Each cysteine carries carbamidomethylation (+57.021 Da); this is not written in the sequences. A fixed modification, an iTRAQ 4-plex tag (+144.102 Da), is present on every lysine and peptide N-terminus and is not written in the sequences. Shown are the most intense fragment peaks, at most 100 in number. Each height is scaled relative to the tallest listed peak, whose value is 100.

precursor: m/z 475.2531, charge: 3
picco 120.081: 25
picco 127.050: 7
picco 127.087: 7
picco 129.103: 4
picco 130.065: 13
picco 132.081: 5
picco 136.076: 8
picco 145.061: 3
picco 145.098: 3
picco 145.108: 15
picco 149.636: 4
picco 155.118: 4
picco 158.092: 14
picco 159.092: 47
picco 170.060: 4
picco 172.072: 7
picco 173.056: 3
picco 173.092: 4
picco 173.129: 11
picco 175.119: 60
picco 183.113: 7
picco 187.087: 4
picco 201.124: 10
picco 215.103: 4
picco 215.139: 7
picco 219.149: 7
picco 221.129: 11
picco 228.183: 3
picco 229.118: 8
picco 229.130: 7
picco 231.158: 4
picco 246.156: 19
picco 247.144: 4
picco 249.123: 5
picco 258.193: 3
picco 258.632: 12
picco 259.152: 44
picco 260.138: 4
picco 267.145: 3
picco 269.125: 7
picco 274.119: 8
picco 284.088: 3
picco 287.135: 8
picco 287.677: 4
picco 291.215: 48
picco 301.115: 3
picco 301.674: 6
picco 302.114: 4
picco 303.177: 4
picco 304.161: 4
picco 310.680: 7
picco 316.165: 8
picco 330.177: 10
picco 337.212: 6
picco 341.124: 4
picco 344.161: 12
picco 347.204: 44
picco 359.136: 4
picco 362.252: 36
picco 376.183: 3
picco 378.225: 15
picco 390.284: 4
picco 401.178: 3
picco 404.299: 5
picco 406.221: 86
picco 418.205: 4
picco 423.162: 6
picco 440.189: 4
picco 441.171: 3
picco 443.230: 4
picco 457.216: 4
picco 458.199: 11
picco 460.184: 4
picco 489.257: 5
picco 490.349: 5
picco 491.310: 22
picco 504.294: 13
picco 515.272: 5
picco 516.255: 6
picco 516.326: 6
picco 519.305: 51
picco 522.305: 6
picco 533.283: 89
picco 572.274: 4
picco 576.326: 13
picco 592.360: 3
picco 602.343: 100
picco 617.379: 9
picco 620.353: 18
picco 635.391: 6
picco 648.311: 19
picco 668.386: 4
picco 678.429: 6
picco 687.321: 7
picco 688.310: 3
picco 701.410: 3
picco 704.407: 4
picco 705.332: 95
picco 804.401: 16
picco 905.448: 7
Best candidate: NFLTVGDWTAR
Match confidence: very high, 99%
Competing matches: none in contention
Mods: only the fixed ones
Molecular formula: C62[13C]3H98N17[15N]O18
Error: -0.2 ppm
Protein's organism: Mus musculus
Measured neutral mass: 1422.737 Da
Order taken from the database: none
Assignments: 602.343 b4-H2O; 705.332 y6; 533.283 y4; 406.221 b2; 175.119 y1; 519.305 b3; 159.092 immonium W; 347.204 y3; 259.152 b1; 120.081 immonium F; 491.310 a3; 648.311 y5; 246.156 y2; 620.353 b4; 804.401 y7; 378.225 a2; 145.108 tag ion; 158.092 y1-NH3; 344.161 y6-H2O++; 258.632 y4-NH3++; 173.129 int TV-CO; 201.124 int TV; 330.177 y3-NH3; 274.119 int DW-CO; 183.113 int TV-H2O; 229.130 y2-NH3; 215.139 int LT; 905.448 y8; 687.321 y6-H2O; 516.255 y4-NH3; 515.272 y4-H2O; 173.092 int TA; 460.184 int GDWT; 231.158 a1; 359.136 int GDW; 302.114 int DW; 145.098 int TA-CO; 267.145 y4++; 173.056 int GD; 688.310 y6-NH3; 592.360 a4; 145.061 int GD-CO; 701.410 b5-H2O

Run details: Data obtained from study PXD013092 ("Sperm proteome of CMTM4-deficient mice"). The sample was obtained from Mus musculus. Experimental condition: material: sperm; itraq mix: Cmtm4 knockout and wild type. Enzyme used for proteolysis: trypsin. Analysis was carried out on Q Exactive.